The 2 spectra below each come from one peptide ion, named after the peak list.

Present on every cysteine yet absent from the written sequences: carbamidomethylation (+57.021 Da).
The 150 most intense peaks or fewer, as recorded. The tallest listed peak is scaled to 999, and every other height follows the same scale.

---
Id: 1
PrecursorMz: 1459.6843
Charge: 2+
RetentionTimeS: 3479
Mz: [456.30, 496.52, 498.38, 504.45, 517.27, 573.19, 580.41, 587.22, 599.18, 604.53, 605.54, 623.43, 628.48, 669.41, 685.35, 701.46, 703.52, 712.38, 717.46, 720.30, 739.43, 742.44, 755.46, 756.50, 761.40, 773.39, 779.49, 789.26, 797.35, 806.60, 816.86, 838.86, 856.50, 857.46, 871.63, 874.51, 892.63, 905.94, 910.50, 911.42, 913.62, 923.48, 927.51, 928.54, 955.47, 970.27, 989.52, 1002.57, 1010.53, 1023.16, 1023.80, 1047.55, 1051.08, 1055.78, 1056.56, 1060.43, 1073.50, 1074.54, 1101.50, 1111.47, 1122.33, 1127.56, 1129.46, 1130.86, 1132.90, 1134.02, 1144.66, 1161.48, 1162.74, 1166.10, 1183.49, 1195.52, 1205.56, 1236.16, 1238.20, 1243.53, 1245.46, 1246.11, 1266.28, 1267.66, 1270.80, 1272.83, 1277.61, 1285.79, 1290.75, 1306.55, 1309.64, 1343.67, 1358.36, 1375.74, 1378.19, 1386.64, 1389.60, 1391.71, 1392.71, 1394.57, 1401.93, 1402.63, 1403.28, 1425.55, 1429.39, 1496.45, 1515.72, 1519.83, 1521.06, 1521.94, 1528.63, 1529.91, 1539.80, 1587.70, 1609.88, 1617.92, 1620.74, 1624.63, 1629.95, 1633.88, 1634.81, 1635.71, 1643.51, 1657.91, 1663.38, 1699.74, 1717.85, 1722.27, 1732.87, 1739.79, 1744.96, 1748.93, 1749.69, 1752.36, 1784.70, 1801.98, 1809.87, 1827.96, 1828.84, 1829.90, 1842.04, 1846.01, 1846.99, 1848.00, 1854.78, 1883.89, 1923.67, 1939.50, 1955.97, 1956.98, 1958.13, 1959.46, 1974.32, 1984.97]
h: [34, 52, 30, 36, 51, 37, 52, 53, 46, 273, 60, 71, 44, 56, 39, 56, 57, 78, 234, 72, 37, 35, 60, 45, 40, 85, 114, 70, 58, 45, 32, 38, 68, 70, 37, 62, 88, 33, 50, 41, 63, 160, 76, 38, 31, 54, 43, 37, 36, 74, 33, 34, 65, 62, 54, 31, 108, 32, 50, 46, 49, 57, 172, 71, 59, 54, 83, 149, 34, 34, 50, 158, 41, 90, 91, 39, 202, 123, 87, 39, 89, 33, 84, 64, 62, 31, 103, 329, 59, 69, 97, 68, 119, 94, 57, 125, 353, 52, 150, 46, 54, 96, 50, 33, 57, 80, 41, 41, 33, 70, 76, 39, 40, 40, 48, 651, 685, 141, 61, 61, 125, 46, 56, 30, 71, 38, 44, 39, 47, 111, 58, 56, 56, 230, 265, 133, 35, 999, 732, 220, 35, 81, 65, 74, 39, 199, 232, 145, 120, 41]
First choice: NWETEITAQPDGGKTENCAVLSGAANGK (99%)
PTMs: only the fixed ones; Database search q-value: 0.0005
Assignments:
y6 517.27
y7 604.53
y8 717.46
y11 1047.55
y12 1161.48
y13 1290.75
y14 1391.71
y15 1519.83
y17 1633.88
y18 1748.93
y19 1846.01
y19^2+ 923.48
y25^2+ 1245.46
y26^2+ 1309.64
b6 773.39
b7 874.51
b9 1073.50
b11 1285.79
y12-NH3 1144.66
y19-H2O 1827.96
y20-H2O 1955.97
y20-NH3 1956.98
y25-H2O^2+ 1236.16
b6-H2O 755.46
b7-H2O 856.50
b7-NH3 857.46
b8-H2O 927.51
b11-H2O 1267.66
b16-H2O 1739.79
y7 iso1 605.54
b9 iso1 1074.54
y14 iso1 1392.71
y17 iso1 1634.81
y19-H2O iso1 1828.84
y19 iso1 1846.99
y20-NH3 iso1 1958.13

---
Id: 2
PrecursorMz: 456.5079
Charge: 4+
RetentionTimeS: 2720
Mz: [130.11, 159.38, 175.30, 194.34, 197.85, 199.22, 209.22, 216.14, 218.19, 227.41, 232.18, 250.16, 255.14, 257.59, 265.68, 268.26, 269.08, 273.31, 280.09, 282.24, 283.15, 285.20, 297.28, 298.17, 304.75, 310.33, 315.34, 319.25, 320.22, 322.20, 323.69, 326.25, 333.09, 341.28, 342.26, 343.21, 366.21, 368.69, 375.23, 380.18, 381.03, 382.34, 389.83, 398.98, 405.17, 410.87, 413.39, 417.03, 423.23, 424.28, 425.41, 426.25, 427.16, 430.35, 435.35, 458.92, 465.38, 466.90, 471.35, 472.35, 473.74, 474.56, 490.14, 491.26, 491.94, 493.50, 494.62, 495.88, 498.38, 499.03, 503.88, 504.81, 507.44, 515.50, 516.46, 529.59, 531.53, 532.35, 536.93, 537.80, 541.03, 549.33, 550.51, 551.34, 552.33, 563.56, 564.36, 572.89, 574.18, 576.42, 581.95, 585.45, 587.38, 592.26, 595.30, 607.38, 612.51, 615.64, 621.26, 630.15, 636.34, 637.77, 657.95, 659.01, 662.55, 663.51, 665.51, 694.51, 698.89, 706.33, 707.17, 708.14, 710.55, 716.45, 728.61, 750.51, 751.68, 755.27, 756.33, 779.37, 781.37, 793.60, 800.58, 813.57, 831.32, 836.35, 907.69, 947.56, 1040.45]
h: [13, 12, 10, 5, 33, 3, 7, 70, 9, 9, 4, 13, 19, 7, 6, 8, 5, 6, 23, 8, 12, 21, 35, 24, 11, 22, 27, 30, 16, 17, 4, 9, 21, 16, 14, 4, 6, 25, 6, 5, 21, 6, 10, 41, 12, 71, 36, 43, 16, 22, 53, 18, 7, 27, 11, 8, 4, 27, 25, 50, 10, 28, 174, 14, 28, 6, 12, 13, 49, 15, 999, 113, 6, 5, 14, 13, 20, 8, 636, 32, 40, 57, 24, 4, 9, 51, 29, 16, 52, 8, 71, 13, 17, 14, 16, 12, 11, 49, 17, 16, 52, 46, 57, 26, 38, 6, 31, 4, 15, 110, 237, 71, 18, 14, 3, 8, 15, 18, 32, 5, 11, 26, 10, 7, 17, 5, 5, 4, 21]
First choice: SKVPPPRDFHINLFR (95%)
PTMs: none; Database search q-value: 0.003
Assignments:
y4 549.33
y5 662.55
y10^2+ 657.95
y11^2+ 706.33
y13^3+ 536.93
b2 216.14
b3 315.34
b3-H2O 297.28
y12^3+ or b9-H2O^2+ 503.88
y4 iso1 550.51
y5 iso1 663.51

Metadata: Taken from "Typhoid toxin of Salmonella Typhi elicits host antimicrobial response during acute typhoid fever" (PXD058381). The sample analysed here came from Homo sapiens. Plasma proteomics of human participants challenged with wild-type toxigenic or toxin-negative Salmonella Typhi, compared with uninfected baseline samples. The study asks which host proteins are released in response to typhoid toxin during bacteraemia. Recorded for this sample: material: blood plasma, immunodepleted of 14 abundant proteins. The proteins were cleaved with trypsin. Fragmentation by CID; spectra measured on LTQ Orbitrap Elite. Low-resolution MS/MS; allow 0.5 m/z on fragment masses.